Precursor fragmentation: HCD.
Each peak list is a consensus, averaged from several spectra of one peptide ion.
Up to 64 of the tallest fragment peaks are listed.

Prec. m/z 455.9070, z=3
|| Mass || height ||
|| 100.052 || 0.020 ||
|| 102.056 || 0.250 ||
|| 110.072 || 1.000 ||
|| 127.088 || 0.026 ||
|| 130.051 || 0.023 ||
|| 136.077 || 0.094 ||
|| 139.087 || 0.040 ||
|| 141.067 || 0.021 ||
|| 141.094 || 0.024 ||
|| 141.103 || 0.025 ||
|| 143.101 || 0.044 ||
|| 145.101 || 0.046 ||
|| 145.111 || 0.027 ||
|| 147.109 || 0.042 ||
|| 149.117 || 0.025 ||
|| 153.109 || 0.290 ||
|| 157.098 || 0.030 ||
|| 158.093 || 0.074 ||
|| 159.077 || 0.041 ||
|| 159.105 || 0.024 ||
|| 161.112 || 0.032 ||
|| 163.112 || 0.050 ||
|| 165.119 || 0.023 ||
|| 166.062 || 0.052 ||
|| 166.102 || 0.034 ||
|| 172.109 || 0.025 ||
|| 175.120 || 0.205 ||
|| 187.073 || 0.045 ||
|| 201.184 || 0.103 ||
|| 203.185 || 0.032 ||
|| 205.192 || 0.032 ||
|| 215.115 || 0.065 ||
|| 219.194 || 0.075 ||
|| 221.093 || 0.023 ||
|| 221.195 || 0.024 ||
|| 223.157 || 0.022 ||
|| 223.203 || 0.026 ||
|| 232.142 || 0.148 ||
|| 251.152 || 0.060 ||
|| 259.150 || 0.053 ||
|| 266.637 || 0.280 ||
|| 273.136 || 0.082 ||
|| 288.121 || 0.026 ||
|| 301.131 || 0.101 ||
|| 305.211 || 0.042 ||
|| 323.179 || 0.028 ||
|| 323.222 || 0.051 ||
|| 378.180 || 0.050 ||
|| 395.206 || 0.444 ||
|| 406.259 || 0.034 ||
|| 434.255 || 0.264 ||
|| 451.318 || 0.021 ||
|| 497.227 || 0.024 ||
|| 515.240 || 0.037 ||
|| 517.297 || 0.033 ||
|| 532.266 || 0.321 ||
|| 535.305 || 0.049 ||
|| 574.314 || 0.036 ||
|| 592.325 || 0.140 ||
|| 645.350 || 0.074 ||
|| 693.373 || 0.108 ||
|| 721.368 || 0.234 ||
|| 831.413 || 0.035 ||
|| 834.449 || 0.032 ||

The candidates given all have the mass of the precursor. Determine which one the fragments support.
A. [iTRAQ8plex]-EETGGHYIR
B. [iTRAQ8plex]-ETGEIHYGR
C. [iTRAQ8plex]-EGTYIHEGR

Answer B: [iTRAQ8plex]-ETGEIHYGR. The number of matched b and y ions is 5 for A, 13 for B and 4 for C.

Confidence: 99%
Peaks accounted for: [(110.072, "immonium H"), (395.206, "y(3)"), (532.266, "y(4)"), (266.637, "y(4)^2"), (434.255, "b(1)"), (102.056, "immonium E"), (721.368, "b(4)"), (175.120, "y(1)"), (232.142, "y(2)"), (592.325, "b(3)"), (693.373, "a(4)"), (301.131, "int(HY)"), (136.077, "immonium Y"), (273.136, "int(HY-28)"), (645.350, "y(5)"), (158.093, "y(1)-17"), (215.115, "y(2)-17"), (251.152, "int(IH)"), (378.180, "y(3)-17"), (535.305, "b(2)"), (187.073, "int(GE)"), (305.211, "cleaved tag"), (159.077, "int(TG)"), (515.240, "y(4)-17"), (574.314, "b(3)-18"), (831.413, "y(7)"), (406.259, "a(1)"), (517.297, "b(2)-18"), (834.449, "b(5)"), (323.179, "y(5)^2"), (288.121, "int(TGE)"), (221.093, "int(YG)"), (223.157, "int(IH-28)"), (141.067, "int(TG-18)")]